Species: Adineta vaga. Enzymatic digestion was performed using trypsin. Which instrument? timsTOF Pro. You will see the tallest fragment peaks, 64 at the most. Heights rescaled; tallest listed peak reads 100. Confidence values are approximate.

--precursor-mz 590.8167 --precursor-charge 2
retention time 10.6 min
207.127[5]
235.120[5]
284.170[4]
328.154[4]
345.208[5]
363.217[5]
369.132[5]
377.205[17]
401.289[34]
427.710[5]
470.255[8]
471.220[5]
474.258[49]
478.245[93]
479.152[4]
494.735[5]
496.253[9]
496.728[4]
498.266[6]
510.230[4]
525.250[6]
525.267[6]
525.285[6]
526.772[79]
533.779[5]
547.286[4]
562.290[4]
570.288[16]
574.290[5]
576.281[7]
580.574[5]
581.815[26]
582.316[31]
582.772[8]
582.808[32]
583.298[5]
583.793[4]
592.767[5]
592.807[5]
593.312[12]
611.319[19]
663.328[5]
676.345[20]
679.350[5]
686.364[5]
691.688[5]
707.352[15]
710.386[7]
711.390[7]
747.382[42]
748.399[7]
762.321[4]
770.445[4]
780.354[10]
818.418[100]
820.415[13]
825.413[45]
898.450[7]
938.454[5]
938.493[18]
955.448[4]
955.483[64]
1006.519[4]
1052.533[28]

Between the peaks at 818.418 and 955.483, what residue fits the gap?
Difference 137.065, in line with histidine (H) (residue mass 137.059).

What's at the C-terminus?
It is arginine (R).

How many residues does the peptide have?
The peptide is 10 residues long.

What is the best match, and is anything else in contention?
KPHAAC[Carbamidomethyl]DLLR, 99%

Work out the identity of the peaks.
818.418 -> y7; 478.245 -> y8(2+); 526.772 -> y9(2+); 955.483 -> y8; 747.382 -> y6; 401.289 -> y3; 582.316 -> p-NH3(2+); 1052.533 -> y9; 581.815 -> p-H2O(2+); 676.345 -> y5; 780.354 -> b7; 938.454 -> y8-NH3; 363.217 -> b3; 345.208 -> b3-H2O; 235.120 -> int(PH); 207.127 -> int(PH-CO); 1006.519 -> b9

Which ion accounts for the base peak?
The identity of the m/z 818.418 peak is y7: the last 7 residues (AACDLLR), charge 1+.